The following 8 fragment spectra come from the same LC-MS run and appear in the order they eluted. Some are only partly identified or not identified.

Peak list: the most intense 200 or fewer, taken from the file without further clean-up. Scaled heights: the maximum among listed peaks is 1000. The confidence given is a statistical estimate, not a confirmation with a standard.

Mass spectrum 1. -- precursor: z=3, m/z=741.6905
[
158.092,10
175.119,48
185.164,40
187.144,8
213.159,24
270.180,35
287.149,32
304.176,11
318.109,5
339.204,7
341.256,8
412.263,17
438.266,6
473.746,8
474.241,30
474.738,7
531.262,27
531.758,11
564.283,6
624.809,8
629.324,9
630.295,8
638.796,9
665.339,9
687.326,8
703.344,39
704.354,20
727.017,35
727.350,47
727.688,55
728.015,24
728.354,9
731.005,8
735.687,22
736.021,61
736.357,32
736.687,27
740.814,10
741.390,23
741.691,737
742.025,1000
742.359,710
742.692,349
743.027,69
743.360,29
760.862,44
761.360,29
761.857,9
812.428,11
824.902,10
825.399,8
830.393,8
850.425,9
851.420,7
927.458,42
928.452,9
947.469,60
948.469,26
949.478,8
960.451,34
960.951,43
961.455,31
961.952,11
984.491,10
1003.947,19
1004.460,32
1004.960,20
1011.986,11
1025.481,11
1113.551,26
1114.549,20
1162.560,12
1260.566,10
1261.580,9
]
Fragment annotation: y1 +R (175.119) | y5 (564.283) | y6 +T (665.339) | y9 +GGA (850.425) | y10 +P (947.469) | y10 2+ (474.241) | y12 +NT (1162.560) | y15 2+ +SRD (760.862) | y19 2+ (960.451) | b2 +FR (304.176) | b6 (703.344) | b8 2+ +SR (473.746) | b9 2+ +D (531.262) | b11 2+ +NT (638.796) | b12 2+ +P (687.326) | b16 2+ (830.393) | y1-NH3 (158.092) | y13-NH3 (1260.566) | b2-NH3 (287.149) | b11-NH3 2+ (630.295) | parent-H2O 3+ (735.687) | parent-NH3 3+ (736.021) | parent 3+ (741.691) | y10 2+ isotope (474.738) | parent-NH3 3+ isotope (736.357) | parent-NH3 3+ 2nd isotope (736.687) | parent 3+ isotope (742.025) | parent 3+ 2nd isotope (742.359) | parent 3+ 3rd isotope (742.692) | y15 2+ isotope (761.360) | y15 2+ 2nd isotope (761.857) | y10 isotope (948.469) | y10 2nd isotope (949.478) | y19 2+ isotope (960.951) | y19 2+ 2nd isotope (961.455) | y19 2+ 3rd isotope (961.952)
Peptide matches:
- FRAQAESRDNTPGGATFNGAR	90%
Matched intensity: 82%

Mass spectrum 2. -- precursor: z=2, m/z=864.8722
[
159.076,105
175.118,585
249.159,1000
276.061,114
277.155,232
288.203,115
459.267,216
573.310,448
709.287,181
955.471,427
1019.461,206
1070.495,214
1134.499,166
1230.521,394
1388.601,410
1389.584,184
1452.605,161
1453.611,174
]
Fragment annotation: y1 +R (175.118) | y2 +L (288.203) | y4 +GN (459.267) | y5 +N (573.310) | y9 (1019.461) | y10 +D (1134.499) | y13 +GTC(cam) (1452.605) | b2 +YL (277.155) | y9-CH4SO (955.471) | y10-CH4SO (1070.495) | y11-CH4SO (1230.521) | y13-CH4SO (1388.601) | a2 (249.159) | int. GT (159.076) | y13 isotope (1453.611)
Peptide matches:
- YLGTC(cam)DGNM(ox)QNGNLR	99%
Matched intensity: 91%

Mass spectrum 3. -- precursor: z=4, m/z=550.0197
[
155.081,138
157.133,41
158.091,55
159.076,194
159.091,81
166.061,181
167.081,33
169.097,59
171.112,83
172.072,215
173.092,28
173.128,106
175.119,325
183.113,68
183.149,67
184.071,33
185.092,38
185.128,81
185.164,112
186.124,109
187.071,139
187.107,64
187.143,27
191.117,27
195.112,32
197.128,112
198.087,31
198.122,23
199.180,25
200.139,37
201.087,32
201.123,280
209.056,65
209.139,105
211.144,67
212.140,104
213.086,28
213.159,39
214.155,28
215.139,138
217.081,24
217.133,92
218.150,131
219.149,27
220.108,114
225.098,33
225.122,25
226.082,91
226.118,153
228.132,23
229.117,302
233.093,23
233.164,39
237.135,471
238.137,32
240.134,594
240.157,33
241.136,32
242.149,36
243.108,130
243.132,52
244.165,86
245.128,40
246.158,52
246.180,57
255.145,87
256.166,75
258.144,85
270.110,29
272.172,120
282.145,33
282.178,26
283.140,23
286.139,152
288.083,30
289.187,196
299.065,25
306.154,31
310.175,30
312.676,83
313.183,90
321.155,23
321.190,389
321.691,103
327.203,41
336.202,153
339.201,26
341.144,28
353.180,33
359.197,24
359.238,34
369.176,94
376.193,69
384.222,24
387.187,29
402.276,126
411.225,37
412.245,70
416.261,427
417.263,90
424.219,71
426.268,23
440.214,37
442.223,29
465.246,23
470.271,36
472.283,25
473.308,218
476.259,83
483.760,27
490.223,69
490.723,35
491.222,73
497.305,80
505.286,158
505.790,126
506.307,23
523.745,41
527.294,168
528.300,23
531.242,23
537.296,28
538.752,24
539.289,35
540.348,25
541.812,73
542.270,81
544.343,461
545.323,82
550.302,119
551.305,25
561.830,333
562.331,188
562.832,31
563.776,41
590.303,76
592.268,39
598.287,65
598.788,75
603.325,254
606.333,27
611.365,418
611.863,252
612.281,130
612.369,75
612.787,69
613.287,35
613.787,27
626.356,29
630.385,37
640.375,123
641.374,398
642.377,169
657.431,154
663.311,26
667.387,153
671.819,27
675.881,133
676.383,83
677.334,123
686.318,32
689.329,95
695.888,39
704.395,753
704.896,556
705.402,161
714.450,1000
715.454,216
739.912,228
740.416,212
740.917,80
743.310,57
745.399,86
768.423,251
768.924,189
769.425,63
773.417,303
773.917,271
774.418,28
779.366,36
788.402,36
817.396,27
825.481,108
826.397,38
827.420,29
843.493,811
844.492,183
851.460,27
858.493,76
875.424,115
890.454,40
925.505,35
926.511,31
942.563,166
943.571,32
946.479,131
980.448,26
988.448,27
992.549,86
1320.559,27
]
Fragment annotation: y1 +R (175.119) | y2 +A (246.158) | y3 +L (359.238) | y4 +G (416.261) | y6 +PQ (641.374) | y6 2+ (321.190) | b2 +VH (237.135) | b3 +V (336.202) | b9 2+ (490.223) | b10 2+ +P (538.752) | b11 2+ +F (612.281) | y1-NH3 (158.091) | y5-NH3 (527.294) | y6-NH3 2+ (312.676) | b4-H2O 2+ (225.122) | b5-H2O 2+ (282.145) | b7-H2O 2+ (369.176) | a2 (209.139) | b2 isotope (238.137) | y6 2+ isotope (321.691) | y4 isotope (417.263) | b9 2+ isotope (490.723) | y5-NH3 isotope (528.300) | b11 2+ isotope (612.787) | b11 2+ 2nd isotope (613.287) | b11 2+ 3rd isotope (613.787) | y6 isotope (642.377)
Peptide matches:
- VHVMNSSHSPFFADPQGLAR	90%
Matched intensity: 17%
Further peaks fit a co-eluting peptide: GTVEGLAALAAK (2+), giving b2 (159.076) | y2 (218.150) | b3 (258.144) | y3 (289.187) | b4 (387.187) | y5 (473.308) | y6 (544.343) | y7 (657.431) | y8 (714.450) | y9 (843.493) | y10 (942.563)

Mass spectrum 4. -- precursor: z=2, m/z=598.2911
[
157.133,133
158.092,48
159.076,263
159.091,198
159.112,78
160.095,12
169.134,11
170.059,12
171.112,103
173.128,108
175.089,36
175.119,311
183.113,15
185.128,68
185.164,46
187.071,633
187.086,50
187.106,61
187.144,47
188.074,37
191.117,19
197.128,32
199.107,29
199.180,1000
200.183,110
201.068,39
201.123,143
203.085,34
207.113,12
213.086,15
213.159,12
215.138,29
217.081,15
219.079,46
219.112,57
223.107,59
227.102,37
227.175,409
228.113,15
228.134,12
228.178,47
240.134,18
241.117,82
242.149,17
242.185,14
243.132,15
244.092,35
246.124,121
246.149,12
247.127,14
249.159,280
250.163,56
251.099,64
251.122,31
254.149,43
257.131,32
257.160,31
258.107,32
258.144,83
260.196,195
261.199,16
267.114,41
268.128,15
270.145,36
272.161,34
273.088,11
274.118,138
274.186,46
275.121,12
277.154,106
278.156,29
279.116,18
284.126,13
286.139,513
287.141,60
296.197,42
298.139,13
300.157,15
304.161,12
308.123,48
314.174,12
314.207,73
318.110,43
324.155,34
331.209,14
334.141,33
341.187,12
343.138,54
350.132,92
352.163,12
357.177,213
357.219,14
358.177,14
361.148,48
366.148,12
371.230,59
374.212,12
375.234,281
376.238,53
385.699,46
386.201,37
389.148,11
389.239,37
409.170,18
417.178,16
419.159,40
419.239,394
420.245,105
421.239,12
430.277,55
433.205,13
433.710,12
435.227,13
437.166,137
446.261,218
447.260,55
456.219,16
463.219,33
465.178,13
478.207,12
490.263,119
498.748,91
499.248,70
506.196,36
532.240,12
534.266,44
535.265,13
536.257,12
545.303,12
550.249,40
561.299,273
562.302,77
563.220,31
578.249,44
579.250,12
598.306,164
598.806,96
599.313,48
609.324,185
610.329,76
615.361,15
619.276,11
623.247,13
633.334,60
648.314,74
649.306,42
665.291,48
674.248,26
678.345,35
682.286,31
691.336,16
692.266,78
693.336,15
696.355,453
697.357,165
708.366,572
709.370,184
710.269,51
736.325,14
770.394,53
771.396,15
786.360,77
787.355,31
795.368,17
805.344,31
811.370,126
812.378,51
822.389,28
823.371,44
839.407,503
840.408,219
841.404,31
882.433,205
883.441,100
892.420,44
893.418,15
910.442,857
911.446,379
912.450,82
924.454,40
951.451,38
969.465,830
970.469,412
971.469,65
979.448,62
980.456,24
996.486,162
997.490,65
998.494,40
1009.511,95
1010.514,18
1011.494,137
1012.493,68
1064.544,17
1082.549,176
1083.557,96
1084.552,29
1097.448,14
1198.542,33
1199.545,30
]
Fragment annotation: y1 +R (175.119) | y2 +V (274.186) | y3 +T (375.234) | y4 +D (490.263) | y5 +A (561.299) | y6 +F (708.366) | y7 +M (839.407) | y8 +A (910.442) | y9 +V (1009.511) | b2 +DA (187.071) | b3 +V (286.139) | b4 +A (357.177) | y1-NH3 (158.092) | y2-NH3 (257.160) | y6-NH3 (691.336) | b3-H2O (268.128) | a2 (159.076) | a3 (258.144) | int. AVA (242.149) | int. FAD (334.141) | int. MFAD (465.178) | b3 isotope (287.141) | b4 isotope (358.177) | y3 isotope (376.238) | y5 isotope (562.302) | y6 isotope (709.370) | y7 isotope (840.408) | y7 2nd isotope (841.404) | y8 isotope (911.446) | y8 2nd isotope (912.450) | y9 isotope (1010.514)
Peptide matches:
- DAVAMFADTVR	99%
Matched intensity: 34%
Further peaks fit a co-eluting peptide: ILSWSYGEIK (2+), giving b2 (227.175) | y2 (260.196) | b3 (314.207) | y3 (389.239) | y4 (446.261) | y5 (609.324) | y6 (696.355) | y7 (882.433) | y8 (969.465) | y9 (1082.549)

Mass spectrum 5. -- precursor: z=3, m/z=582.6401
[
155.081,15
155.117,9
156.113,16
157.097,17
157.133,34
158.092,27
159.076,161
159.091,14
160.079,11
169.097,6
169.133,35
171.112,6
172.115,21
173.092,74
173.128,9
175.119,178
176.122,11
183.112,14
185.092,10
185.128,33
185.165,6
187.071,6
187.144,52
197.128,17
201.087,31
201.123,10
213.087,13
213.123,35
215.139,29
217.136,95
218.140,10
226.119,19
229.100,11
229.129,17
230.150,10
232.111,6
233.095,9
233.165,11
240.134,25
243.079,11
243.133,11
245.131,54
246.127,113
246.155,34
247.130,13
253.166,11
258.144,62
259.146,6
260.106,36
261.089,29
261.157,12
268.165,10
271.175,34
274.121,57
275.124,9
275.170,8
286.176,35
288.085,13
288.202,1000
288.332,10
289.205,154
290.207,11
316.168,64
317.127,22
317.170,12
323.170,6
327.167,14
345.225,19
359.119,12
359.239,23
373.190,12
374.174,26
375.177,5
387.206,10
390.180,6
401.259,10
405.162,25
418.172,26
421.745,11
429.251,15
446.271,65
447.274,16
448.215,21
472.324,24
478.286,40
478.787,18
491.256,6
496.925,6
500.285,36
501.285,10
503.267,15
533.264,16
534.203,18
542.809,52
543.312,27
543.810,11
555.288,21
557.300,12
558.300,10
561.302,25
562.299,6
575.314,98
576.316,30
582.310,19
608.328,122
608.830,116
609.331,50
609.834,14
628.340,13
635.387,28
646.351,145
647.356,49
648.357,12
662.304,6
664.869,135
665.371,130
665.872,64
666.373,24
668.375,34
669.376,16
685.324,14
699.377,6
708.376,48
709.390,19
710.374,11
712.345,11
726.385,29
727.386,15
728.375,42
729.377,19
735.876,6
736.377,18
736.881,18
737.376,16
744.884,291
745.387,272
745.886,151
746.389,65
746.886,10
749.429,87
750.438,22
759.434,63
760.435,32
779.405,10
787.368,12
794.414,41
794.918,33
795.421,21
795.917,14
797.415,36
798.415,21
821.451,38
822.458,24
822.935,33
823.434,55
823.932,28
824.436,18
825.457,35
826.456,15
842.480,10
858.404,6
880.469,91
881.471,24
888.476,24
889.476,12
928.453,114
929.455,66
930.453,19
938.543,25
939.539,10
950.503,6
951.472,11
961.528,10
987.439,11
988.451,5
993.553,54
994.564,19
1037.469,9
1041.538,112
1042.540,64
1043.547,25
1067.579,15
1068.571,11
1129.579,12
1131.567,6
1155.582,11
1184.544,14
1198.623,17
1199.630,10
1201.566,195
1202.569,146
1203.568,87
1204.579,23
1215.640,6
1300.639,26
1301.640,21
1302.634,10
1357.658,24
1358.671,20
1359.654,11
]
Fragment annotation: y1 +R (175.119) | y2 +I (288.202) | y4 +PD (500.285) | y7 +VSR (842.480) | y7 2+ (421.745) | y8 2+ +I (478.286) | y9 2+ +E (542.809) | y10 +M (1215.640) | y10 2+ (608.328) | y11 2+ +L (664.869) | y12 2+ +C(cam) (744.884) | y12 3+ (496.925) | y13 2+ +V (794.414) | y14 2+ +G (822.935) | b2 +TG (159.076) | b3 +V (258.144) | b4 +C(cam) (418.172) | b6 +LM (662.304) | y1-NH3 (158.092) | y2-NH3 (271.175) | y6-NH3 (726.385) | y7-NH3 (825.457) | y8-NH3 (938.543) | y9-NH3 (1067.579) | y10-NH3 (1198.623) | y12-H2O 2+ (735.876) | y12-NH3 2+ (736.377) | b3-H2O (240.134) | a3 (230.150) | a4 (390.180) | int. GV (157.097) | int. PD-CO (185.092) | int. PD (213.087) | int. EI-CO (215.139) | int. LM-CO (217.136) | int. VC(cam)-CO (232.111) | int. ME-CO (233.095) | int. ME-H2O (243.079) | int. EI (243.133) | int. LM (245.131) | int. C(cam)L-CO (246.127) | int. VC(cam) (260.106) | int. ME (261.089) | int. C(cam)L (274.121) | int. GVC(cam) (317.127) | int. VC(cam)L (373.190) | int. LME (374.174) | int. C(cam)LM (405.162) | int. C(cam)LME (534.203) | b2 isotope (160.079) | y1 isotope (176.122) | int. LM-CO isotope (218.140) | int. C(cam)L-CO isotope (247.130) | b3 isotope (259.146) | int. C(cam)L isotope (275.124) | y2 isotope (289.205) | y2 2nd isotope (290.207) | int. LME isotope (375.177) | y8 2+ isotope (478.787) | y4 isotope (501.285) | y9 2+ isotope (543.312) | y9 2+ 2nd isotope (543.810) | y10 2+ isotope (608.830) | y10 2+ 2nd isotope (609.331) | y10 2+ 3rd isotope (609.834) | y11 2+ isotope (665.371) | y11 2+ 2nd isotope (665.872) | y11 2+ 3rd isotope (666.373) | y6-NH3 isotope (727.386) | y12-NH3 2+ isotope (736.881) | y12 2+ isotope (745.387) | y12 2+ 2nd isotope (745.886) | y12 2+ 3rd isotope (746.389) | y13 2+ isotope (794.918) | y13 2+ 2nd isotope (795.421) | y13 2+ 3rd isotope (795.917) | y14 2+ isotope (823.434) | y14 2+ 2nd isotope (823.932) | y14 2+ 3rd isotope (824.436) | y7-NH3 isotope (826.456) | y8-NH3 isotope (939.539) | y10-NH3 isotope (1199.630)
Peptide matches:
- TGVC(cam)LMEIVSRPDIR	99%
Matched intensity: 57%

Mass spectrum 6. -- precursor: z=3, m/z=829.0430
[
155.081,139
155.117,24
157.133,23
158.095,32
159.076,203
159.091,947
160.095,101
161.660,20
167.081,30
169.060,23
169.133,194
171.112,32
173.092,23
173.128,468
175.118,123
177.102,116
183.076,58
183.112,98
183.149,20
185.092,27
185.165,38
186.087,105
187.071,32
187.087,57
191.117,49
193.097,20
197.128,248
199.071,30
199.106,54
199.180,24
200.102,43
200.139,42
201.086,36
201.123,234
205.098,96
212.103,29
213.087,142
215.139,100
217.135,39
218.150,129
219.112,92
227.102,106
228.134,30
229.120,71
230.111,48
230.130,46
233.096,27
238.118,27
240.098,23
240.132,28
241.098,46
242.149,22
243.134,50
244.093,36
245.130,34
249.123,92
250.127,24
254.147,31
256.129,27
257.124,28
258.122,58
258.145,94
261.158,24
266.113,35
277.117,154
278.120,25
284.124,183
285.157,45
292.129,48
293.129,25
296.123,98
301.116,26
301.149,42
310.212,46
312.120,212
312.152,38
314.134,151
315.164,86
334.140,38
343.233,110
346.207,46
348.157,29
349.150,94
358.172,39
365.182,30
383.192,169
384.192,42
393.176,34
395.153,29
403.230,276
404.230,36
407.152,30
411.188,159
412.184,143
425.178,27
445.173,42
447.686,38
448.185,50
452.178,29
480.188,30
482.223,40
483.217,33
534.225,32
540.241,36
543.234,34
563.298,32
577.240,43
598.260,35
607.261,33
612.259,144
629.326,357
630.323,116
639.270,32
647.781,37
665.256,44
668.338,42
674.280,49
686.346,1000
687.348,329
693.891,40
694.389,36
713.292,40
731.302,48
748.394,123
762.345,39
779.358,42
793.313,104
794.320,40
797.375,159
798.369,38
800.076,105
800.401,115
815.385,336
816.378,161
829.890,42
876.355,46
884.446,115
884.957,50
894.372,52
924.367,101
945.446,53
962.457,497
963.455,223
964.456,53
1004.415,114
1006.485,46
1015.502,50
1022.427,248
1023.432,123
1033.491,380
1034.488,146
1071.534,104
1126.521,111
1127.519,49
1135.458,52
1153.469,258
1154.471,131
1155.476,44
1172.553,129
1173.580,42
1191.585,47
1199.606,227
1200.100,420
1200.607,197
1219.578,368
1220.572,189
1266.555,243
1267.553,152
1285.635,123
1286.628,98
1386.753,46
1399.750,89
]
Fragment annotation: y2 +AK (218.150) | y3 +Q (346.207) | y4 +G (403.230) | y6 +PE (629.326) | y6 2+ (315.164) | y7 +G (686.346) | y8 +E (815.385) | y9 +F (962.457) | y10 +A (1033.491) | y11 +W (1219.578) | b2 +TG (159.076) | b3 +A (230.111) | b6 +PDT (543.234) | b7 +M (674.280) | b8 +G (731.302) | b9 +Y (894.372) | b10 +Q (1022.427) | b11 +M (1153.469) | b12 +I (1266.555) | y2-H2O (200.139) | y2-NH3 (201.123) | y5-NH3 2+ (258.122) | y7-H2O (668.338) | y8-H2O (797.375) | y9-NH3 (945.446) | y10-H2O (1015.502) | b3-H2O (212.103) | b8-H2O (713.292) | b9-H2O (876.355) | b10-H2O (1004.415) | b11-H2O (1135.458) | int. GP (155.081) | int. EG-H2O (169.060) | int. PD-CO (185.092) | int. GQ (186.087) | int. EG (187.071) | int. AF-CO (191.117) | int. PE-CO (199.106) | int. QA (200.102) | int. PD (213.087) | int. MI-CO (217.135) | int. AF (219.112) | int. PE (227.102) | int. TM (233.096) | int. MI (245.130) | int. FE-CO (249.123) | int. GQA (257.124) | int. FE (277.117) | int. APD (284.124) | int. YQ (292.129) | int. PDT-H2O (296.123) | int. PDT (314.134) | int. FEG (334.140) | int. AFE (348.157) | int. GYQ (349.150) | int. PEGQ (412.184) | int. PDTM (445.173) | int. MGYQ (480.188) | int. PEGQA (483.217) | int. PDTMGY (665.256) | imm(W) (159.091) | imm(W) isotope (160.095) | int. FE-CO isotope (250.127) | int. FE isotope (278.120) | y4 isotope (404.230) | y7 isotope (687.348) | y9 isotope (963.455) | y9 2nd isotope (964.456) | b10 isotope (1023.432) | y10 isotope (1034.488) | b11 isotope (1154.471) | b11 2nd isotope (1155.476) | y11 isotope (1220.572) | b12 isotope (1267.553)
Peptide matches:
- TGAPDTMGYQMIWAFEGPEGQAK	99%
Matched intensity: 59%

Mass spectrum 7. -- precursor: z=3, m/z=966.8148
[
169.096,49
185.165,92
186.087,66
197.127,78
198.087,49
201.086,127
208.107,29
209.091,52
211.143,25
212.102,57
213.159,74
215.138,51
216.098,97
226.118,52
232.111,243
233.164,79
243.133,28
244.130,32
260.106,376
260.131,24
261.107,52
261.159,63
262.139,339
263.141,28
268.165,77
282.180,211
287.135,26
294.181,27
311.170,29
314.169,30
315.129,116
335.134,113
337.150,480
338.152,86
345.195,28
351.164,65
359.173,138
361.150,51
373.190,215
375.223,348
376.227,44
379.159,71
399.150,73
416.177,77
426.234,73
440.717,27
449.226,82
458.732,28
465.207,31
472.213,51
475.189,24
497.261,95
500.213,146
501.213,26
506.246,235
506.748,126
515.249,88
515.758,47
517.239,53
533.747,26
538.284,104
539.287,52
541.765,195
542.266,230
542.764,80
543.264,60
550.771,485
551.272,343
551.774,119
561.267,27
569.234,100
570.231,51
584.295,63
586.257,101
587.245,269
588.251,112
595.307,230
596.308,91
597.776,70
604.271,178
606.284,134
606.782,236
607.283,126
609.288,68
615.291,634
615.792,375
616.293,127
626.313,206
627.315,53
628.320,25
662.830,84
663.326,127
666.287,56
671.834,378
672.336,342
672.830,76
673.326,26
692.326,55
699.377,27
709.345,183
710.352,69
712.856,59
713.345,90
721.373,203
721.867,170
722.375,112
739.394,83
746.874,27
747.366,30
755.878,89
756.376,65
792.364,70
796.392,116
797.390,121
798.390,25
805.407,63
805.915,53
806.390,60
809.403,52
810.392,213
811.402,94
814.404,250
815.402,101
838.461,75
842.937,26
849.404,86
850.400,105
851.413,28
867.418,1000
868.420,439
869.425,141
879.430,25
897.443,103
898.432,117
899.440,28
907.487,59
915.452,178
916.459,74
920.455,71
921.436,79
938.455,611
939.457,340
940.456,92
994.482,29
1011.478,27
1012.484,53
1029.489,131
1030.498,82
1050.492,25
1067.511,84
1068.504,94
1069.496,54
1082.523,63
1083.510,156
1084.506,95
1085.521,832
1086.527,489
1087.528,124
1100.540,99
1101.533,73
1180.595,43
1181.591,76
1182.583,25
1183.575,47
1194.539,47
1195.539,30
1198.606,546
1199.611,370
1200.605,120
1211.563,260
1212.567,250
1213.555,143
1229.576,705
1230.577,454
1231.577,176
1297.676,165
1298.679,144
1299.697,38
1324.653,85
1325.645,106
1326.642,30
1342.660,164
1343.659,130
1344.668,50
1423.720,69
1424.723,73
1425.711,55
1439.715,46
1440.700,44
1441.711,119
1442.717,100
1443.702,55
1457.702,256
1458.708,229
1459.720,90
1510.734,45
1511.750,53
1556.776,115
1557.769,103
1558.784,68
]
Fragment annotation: y2 +DK (262.139) | y3 +L (375.223) | y4 +Y (538.284) | y5 +G (595.307) | y6 +N (709.345) | y7 +T (810.392) | y8 +G (867.418) | y9 +A (938.455) | y10 +F (1085.521) | y11 +I (1198.606) | y12 +V (1297.676) | y13 +C(cam) (1457.702) | y14 +V (1556.776) | b2 +QP (226.118) | b4 +QY (517.239) | b5 +S (604.271) | b7 +PL (814.404) | b8 +T (915.452) | b9 +N (1029.489) | b10 +A (1100.540) | b11 +E (1229.576) | b12 +I (1342.660) | y2-H2O (244.130) | y6-NH3 (692.326) | y8-H2O (849.404) | y9-NH3 (921.436) | y10-H2O (1067.511) | y10-NH3 (1068.504) | y11-H2O (1180.595) | y11-NH3 (1181.591) | b2-H2O (208.107) | b2-NH3 (209.091) | b3-NH3 (337.150) | b4-NH3 (500.213) | b5-H2O (586.257) | b5-NH3 (587.245) | b7-H2O (796.392) | b8-H2O (897.443) | b8-NH3 (898.432) | b9-H2O (1011.478) | b10-H2O (1082.523) | b10-NH3 (1083.510) | b11-H2O (1211.563) | b12-H2O (1324.653) | b13-H2O (1423.720) | int. IV-CO (185.165) | int. NA (186.087) | int. LT-H2O (197.127) | int. TN-H2O (198.087) | int. AE (201.086) | int. PL (211.143) | int. IV (213.159) | int. LT (215.138) | int. TN (216.098) | int. VC(cam)-CO (232.111) | int. IF-CO (233.164) | int. EI (243.133) | int. VC(cam) (260.106) | int. IF (261.159) | int. TNA (287.135) | int. AEI (314.169) | int. NAE (315.129) | int. NGY (335.134) | int. VC(cam)V (359.173) | int. QYS-H2O (361.150) | int. IVC(cam) (373.190) | int. QYS (379.159) | int. TNAE (416.177) | int. PLTN (426.234) | int. PLTNAE (626.313) | int. VC(cam) isotope (261.107) | y2 isotope (263.141) | b3-NH3 isotope (338.152) | y3 isotope (376.227) | b4-NH3 isotope (501.213) | y4 isotope (539.287) | b5-NH3 isotope (588.251) | y5 isotope (596.308) | int. PLTNAE isotope (627.315) | int. PLTNAE 2nd isotope (628.320) | y6 isotope (710.352) | y7 isotope (811.402) | b7 isotope (815.402) | y8 isotope (868.420) | y8 2nd isotope (869.425) | b8-NH3 isotope (899.440) | b8 isotope (916.459) | y9 isotope (939.457) | y9 2nd isotope (940.456) | b9 isotope (1030.498) | b10-NH3 isotope (1084.506) | y10 isotope (1086.527) | y10 2nd isotope (1087.528) | b10 isotope (1101.533) | y11 isotope (1199.611) | y11 2nd isotope (1200.605) | b11-H2O isotope (1212.567) | b11 isotope (1230.577) | b11 2nd isotope (1231.577) | y12 isotope (1298.679) | b12-H2O isotope (1325.645) | b12-H2O 2nd isotope (1326.642) | b12 isotope (1343.659) | b12 2nd isotope (1344.668) | b13-H2O isotope (1424.723) | y13 isotope (1458.708) | y13 2nd isotope (1459.720) | y14 isotope (1557.769) | y14 2nd isotope (1558.784)
Peptide matches:
- QPQYSPLTNAEIVC(cam)VIFAGTNGYLDK	99%
Matched intensity: 66%

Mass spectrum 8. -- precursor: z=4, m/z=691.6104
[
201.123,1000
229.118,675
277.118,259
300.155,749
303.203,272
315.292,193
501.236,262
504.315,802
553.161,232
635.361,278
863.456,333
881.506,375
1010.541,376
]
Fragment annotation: y3 +GVK (303.203) | y8 (863.456) | b2 +DL (229.118) | b3 +A (300.155) | a2 (201.123) | int. EF (277.118)
Peptide matches:
- DLAALGGILDAVVSDGANTFNGLEFGVK	60%

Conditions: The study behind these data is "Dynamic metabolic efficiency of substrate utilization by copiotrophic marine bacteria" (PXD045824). Species in the dataset: Alteromonas macleodii and Ruegeria pomeroyi DSS-3. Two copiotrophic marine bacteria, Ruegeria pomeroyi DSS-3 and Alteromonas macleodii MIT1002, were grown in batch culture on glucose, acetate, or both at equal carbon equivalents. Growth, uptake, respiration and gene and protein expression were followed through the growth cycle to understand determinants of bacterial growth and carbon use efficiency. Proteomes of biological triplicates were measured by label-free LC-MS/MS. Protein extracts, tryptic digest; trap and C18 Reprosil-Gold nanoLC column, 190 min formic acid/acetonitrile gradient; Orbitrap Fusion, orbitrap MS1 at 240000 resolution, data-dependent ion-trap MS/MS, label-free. Sample details: strain: DSS-3; material: cells; medium: acetate. The proteins were cleaved with trypsin. MS/MS acquired on Orbitrap Fusion.